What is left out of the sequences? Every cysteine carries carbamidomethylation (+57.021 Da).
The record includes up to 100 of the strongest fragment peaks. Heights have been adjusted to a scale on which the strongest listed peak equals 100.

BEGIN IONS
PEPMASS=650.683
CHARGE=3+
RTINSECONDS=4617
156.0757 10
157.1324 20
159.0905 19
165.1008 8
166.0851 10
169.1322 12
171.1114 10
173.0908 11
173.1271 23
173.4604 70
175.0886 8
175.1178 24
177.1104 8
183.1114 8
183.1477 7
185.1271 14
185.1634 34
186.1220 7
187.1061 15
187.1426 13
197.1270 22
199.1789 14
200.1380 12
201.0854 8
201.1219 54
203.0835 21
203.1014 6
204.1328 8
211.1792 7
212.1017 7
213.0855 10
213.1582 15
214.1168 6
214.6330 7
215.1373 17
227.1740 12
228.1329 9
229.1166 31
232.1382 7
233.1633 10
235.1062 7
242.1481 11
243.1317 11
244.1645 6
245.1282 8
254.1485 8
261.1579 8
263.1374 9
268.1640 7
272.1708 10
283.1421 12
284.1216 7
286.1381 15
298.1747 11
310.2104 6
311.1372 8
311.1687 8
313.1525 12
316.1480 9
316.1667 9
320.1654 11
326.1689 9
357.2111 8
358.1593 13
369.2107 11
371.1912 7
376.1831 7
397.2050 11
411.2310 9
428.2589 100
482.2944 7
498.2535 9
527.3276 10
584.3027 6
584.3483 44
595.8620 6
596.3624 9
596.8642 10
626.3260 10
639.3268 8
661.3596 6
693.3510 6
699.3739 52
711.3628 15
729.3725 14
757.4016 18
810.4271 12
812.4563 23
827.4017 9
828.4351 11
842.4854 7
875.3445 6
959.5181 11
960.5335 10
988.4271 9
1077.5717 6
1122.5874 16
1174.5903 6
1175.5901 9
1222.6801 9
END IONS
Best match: EATLTNVVYFLDGVPVGR
Posterior probability: 99%
Not ruled out: none found
Modifications: none
Elemental formula: C89H140N22O27
Neutral mass: 1949.027 Da
Stretches of unproven order: E1-A2, T3-V7, P15-V16
Interpreted peaks: 428.2589 [y4], 699.3739 [y7], 584.3483 [y6], 175.1178 [y1], 812.4563 [y8], 1122.5874 [y10], 711.3628 [b7-H2O], 286.1381 [int(LDG)], 729.3725 [b7], 810.4271 [b8-H2O], 173.0908 [a2], 828.4351 [b8], 397.2050 [b4-H2O], 959.5181 [y9], 527.3276 [y5], 411.2310 [y4-NH3], 498.2535 [b5-H2O], 254.1485 [int(GVP)], 201.0854 [b2], 214.6330 [y4^2], 284.1216 [b3-H2O], 232.1382 [y2], 376.1831 [int(FLD)]

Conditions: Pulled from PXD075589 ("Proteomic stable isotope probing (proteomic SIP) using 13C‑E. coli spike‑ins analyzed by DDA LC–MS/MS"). The sample: organism: mouse gut microbiome with Escherichia coli spike-in; material: feces peptides spiked with E. coli peptides; treatment: 13C-labeled E. coli peptide spike-in; dose: 50 atom% 13C. The sample was digested using trypsin. Peptides were fragmented with HCD and the spectra were recorded on Orbitrap Fusion.